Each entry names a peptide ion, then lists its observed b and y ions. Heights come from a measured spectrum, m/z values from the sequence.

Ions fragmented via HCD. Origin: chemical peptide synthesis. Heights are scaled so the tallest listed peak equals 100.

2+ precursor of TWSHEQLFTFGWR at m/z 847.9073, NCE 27
(704.344 100.0%) [y11^2];
(660.828 66.9%) [y10^2];
(1183.589 52.9%) [y9];
(1054.547 42.7%) [y8];
(1407.680 33.0%) [y11];
(813.404 29.0%) [y6];
(926.488 22.7%) [y7];
(641.268 22.2%) [b5];
(666.336 17.2%) [y5];
(418.220 14.4%) [y3];
(882.410 13.4%) [b7];
(175.119 13.0%) [y1];
(769.326 12.8%) [b6];
(512.225 12.4%) [b4];
(565.288 10.9%) [y4];
(1029.479 10.4%) [b8];
(288.134 10.2%) [b2];
(797.383 10.1%) [y12^2];
(1320.648 9.4%) [y10];
(375.166 2.8%) [b3]

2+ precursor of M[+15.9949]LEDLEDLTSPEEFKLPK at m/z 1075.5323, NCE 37
(244.166 100.0%) [y2];
(261.127 99.2%) [b2];
(505.196 90.3%) [b4];
(390.169 64.6%) [b3];
(987.551 31.3%) [y8];
(357.250 24.4%) [y3];
(1175.631 21.9%) [y10];
(147.113 19.8%) [y1];
(632.413 19.3%) [y5];
(1074.583 18.0%) [y9];
(485.345 16.4%) [y4];
(618.280 15.1%) [b5];
(1403.742 13.2%) [y12];
(1288.715 10.9%) [y11];
(761.456 10.5%) [y6];
(862.350 10.2%) [b7];
(1532.784 8.9%) [y13];
(747.323 6.7%) [b6];
(975.434 3.7%) [b8]

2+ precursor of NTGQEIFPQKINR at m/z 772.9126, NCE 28
(755.452 100.0%) [y6];
(902.521 65.5%) [y7];
(665.367 37.1%) [y11^2];
(1015.605 26.7%) [y8];
(1144.647 22.3%) [y9];
(530.221 19.9%) [b5];
(216.098 19.6%) [b2];
(715.891 18.6%) [y12^2];
(643.305 14.4%) [b6];
(289.162 11.1%) [y2];
(401.178 10.4%) [b4];
(402.246 10.0%) [y3];
(1329.727 9.7%) [y11];
(790.373 8.0%) [b7];
(636.857 7.7%) [y10^2];
(530.341 6.9%) [y4];
(175.119 5.9%) [y1];
(1272.706 4.1%) [y10];
(572.827 3.6%) [y9^2];
(1256.663 3.5%) [b11];
(273.119 3.3%) [b3];
(658.399 3.0%) [y5];
(1370.706 2.2%) [b12];
(451.764 1.9%) [y7^2];
(508.306 1.8%) [y8^2];
(628.835 1.7%) [b11^2];
(378.230 1.2%) [y6^2];
(1143.579 0.8%) [b10]

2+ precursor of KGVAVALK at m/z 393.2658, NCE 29
(147.113 100.0%) [y1];
(657.429 95.8%) [y7];
(526.335 52.7%) [b6];
(260.197 45.9%) [y2];
(331.234 35.0%) [y3];
(501.340 29.6%) [y5];
(455.298 25.9%) [b5];
(639.419 18.5%) [b7];
(600.408 17.0%) [y6];
(356.229 15.8%) [b4];
(430.302 11.7%) [y4];
(285.192 9.4%) [b3];
(186.124 7.0%) [b2];
(263.671 1.0%) [b6^2]

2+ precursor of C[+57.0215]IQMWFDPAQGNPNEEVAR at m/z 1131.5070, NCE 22
(1281.618 100.0%) [y12];
(981.396 65.3%) [b7];
(814.405 57.7%) [y7];
(1396.645 50.8%) [y13];
(985.470 49.8%) [y9];
(719.300 46.8%) [b5];
(866.369 45.1%) [b6];
(402.181 43.8%) [b3];
(533.221 38.5%) [b4];
(1543.714 32.8%) [y14];
(994.950 26.1%) [y17^2];
(1277.544 22.1%) [b10];
(1448.609 20.4%) [b12];
(246.156 18.1%) [y2];
(1113.528 16.7%) [y10];
(175.119 14.4%) [y1];
(928.448 12.6%) [y8];
(1149.486 11.8%) [b9];
(1729.793 11.4%) [y15];
(474.267 11.2%) [y4];
(345.224 10.5%) [y3];
(274.122 8.7%) [b2];
(930.920 5.8%) [y16^2];
(1334.566 5.7%) [b11];
(1860.833 4.6%) [y16];
(1184.565 4.1%) [y11];
(603.310 3.9%) [y5];
(865.400 3.5%) [y15^2];
(717.353 3.0%) [y6];
(641.313 1.1%) [y12^2]

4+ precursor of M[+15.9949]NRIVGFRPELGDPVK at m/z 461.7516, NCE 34
(343.234 100.0%) [y3];
(607.830 78.4%) [y11^2];
(147.113 60.8%) [y1];
(531.271 34.8%) [b4];
(418.187 34.6%) [b3];
(608.816 29.0%) [b10^2];
(657.364 22.5%) [y12^2];
(751.383 15.7%) [b13^2];
(246.181 15.4%) [y2];
(209.597 9.9%) [b3^2];
(693.869 9.4%) [b12^2];
(515.282 8.9%) [y5];
(566.321 5.8%) [y15^3];
(854.462 5.6%) [y8];
(579.319 5.4%) [y10^2];
(757.409 4.9%) [y7];
(628.366 2.8%) [y6];
(266.139 2.7%) [b4^2];
(665.358 2.6%) [b11^2];
(505.785 2.3%) [y9^2];
(172.121 2.3%) [y3^2];
(528.307 2.1%) [y14^3];
(262.086 2.0%) [b2];
(427.735 1.9%) [y8^2];
(495.769 1.9%) [b8^2];
(458.261 1.8%) [y4];
(687.361 1.7%) [b6];
(713.906 1.5%) [y13^2];
(544.295 1.3%) [b9^2]

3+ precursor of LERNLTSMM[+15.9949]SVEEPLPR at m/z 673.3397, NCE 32
(740.394 100.0%) [y6];
(482.309 78.5%) [y4];
(926.494 42.3%) [y8];
(611.351 37.8%) [y5];
(945.482 32.8%) [b8];
(175.119 32.2%) [y1];
(814.442 31.2%) [b7];
(272.172 24.0%) [y2];
(839.462 23.3%) [y7];
(727.410 20.5%) [b6];
(626.362 10.8%) [b5];
(1073.530 9.8%) [y9];
(1179.550 8.5%) [b10];
(473.245 7.8%) [b8^2];
(243.134 6.8%) [b2];
(590.278 6.5%) [b10^2];
(241.658 6.4%) [y4^2];
(546.762 5.8%) [b9^2];
(1092.518 5.0%) [b9];
(888.443 4.7%) [y15^2];
(385.256 4.2%) [y3];
(1278.618 3.7%) [b11];
(753.371 3.3%) [y13^2];
(513.278 3.3%) [b4];
(399.235 2.9%) [b3];
(364.208 2.8%) [b6^2]

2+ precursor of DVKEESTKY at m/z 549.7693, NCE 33
(182.081 100.0%) [y1];
(442.722 31.3%) [y7^2];
(492.256 27.1%) [y8^2];
(756.341 24.2%) [y6];
(884.436 17.6%) [y7];
(789.362 16.7%) [b7];
(310.176 13.1%) [y2];
(472.240 11.7%) [b4];
(688.315 11.1%) [b6];
(627.298 9.5%) [y5]

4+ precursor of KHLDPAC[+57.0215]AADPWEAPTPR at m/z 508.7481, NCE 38
(470.272 100.0%) [y4];
(541.309 67.5%) [y5];
(670.352 49.2%) [y6];
(175.119 38.9%) [y1];
(272.172 33.9%) [y2];
(235.640 33.8%) [y4^2];
(1079.494 26.3%) [b10];
(494.272 24.2%) [b4];
(373.219 20.6%) [y3];
(540.251 17.8%) [b10^2];
(662.362 15.5%) [b6];
(411.700 15.4%) [b7^2];
(447.219 14.0%) [b8^2];
(588.777 13.3%) [b11^2];
(964.467 13.3%) [b9];
(266.161 10.9%) [b2];
(379.245 10.6%) [b3];
(482.737 9.6%) [b9^2];
(822.393 9.4%) [b7];
(296.166 9.3%) [b5^2];
(331.685 7.2%) [b6^2];
(127.087 6.3%) [b3^3];
(856.431 6.2%) [y7];
(271.158 6.1%) [y5^2]

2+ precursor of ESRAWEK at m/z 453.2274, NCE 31
(444.220 100.0%) [b4];
(759.342 94.7%) [b6];
(147.113 77.1%) [y1];
(630.299 58.1%) [b5];
(388.706 37.2%) [y6^2];
(276.155 15.5%) [y2];
(776.405 10.0%) [y6];
(373.183 9.2%) [b3];
(533.272 6.9%) [y4];
(462.235 5.4%) [y3];
(689.373 2.3%) [y5]

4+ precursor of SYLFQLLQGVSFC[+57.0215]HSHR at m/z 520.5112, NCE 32
(543.749 100.0%) [y9^2];
(465.704 81.8%) [y7^2];
(930.400 54.9%) [y7];
(251.103 51.1%) [b2];
(696.299 43.8%) [y5];
(364.187 40.7%) [b3];
(752.398 38.8%) [b6];
(399.210 36.8%) [y3];
(536.269 35.4%) [y4];
(607.778 34.4%) [y10^2];
(664.320 29.6%) [y11^2];
(175.119 29.1%) [y1];
(639.314 25.7%) [b5];
(312.178 25.1%) [y2];
(843.368 22.4%) [y6];
(1086.490 22.3%) [y9];
(720.862 20.8%) [y12^2];
(515.238 13.1%) [y8^2];
(422.188 11.6%) [y6^2];
(1214.548 7.5%) [y10];
(511.255 6.6%) [b4]

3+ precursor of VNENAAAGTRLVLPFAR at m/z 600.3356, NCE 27
(793.444 100.0%) [y15^2];
(728.923 59.4%) [y14^2];
(636.383 53.5%) [y12^2];
(850.466 49.9%) [y16^2];
(671.901 39.5%) [y13^2];
(600.864 34.2%) [y11^2];
(214.119 25.5%) [b2];
(565.346 19.5%) [y10^2];
(490.277 8.2%) [y4];
(343.161 7.3%) [b3];
(603.361 4.9%) [y5];
(528.241 3.3%) [b5];
(175.119 1.9%) [y1];
(457.204 1.9%) [b4];
(702.430 1.8%) [y6];
(245.642 1.8%) [y4^2];
(536.835 1.6%) [y9^2];
(549.289 1.4%) [b11^2];
(302.184 1.1%) [y5^2];
(492.746 1.1%) [b10^2];
(598.823 1.0%) [b12^2];
(486.311 0.8%) [y8^2];
(815.514 0.7%) [y7];
(599.278 0.6%) [b6];
(670.315 0.6%) [b7];
(655.365 0.5%) [b13^2];
(1196.638 0.2%) [b12];
(393.224 0.2%) [y3]

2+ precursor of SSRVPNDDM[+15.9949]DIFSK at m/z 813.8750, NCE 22
(871.387 100.0%) [y7];
(871.390 100.0%) [b8];
(756.360 91.9%) [y6];
(756.363 91.9%) [b7];
(1133.453 77.6%) [b10];
(494.297 68.6%) [y4];
(234.145 48.0%) [y2];
(1393.605 46.5%) [b12];
(381.213 46.0%) [y3];
(1246.537 35.4%) [b11];
(430.241 22.1%) [b4];
(567.230 19.5%) [b10^2];
(1480.637 16.7%) [b13];
(147.113 15.6%) [y1];
(740.822 15.5%) [b13^2]

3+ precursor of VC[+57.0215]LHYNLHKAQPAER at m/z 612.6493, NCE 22
(788.921 100.0%) [y13^2];
(583.300 93.6%) [b9^2];
(732.379 80.3%) [y12^2];
(671.347 67.3%) [y6];
(260.106 57.9%) [b2];
(663.849 54.0%) [y11^2];
(618.819 41.6%) [b10^2];
(472.251 38.8%) [y4];
(682.848 37.1%) [b11^2];
(400.225 34.9%) [y7^2];
(582.318 23.8%) [y10^2];
(799.442 22.8%) [y7];
(600.310 21.8%) [y5];
(519.253 18.1%) [b8^2];
(468.754 18.1%) [y8^2];
(510.249 14.7%) [b4];
(175.119 14.0%) [y1];
(831.414 13.9%) [b14^2];
(900.440 11.6%) [b7];
(373.190 11.5%) [b3];
(1037.499 11.5%) [b8];
(868.936 9.3%) [y14^2];
(525.296 6.3%) [y9^2];
(787.356 4.3%) [b6];
(673.313 3.8%) [b5]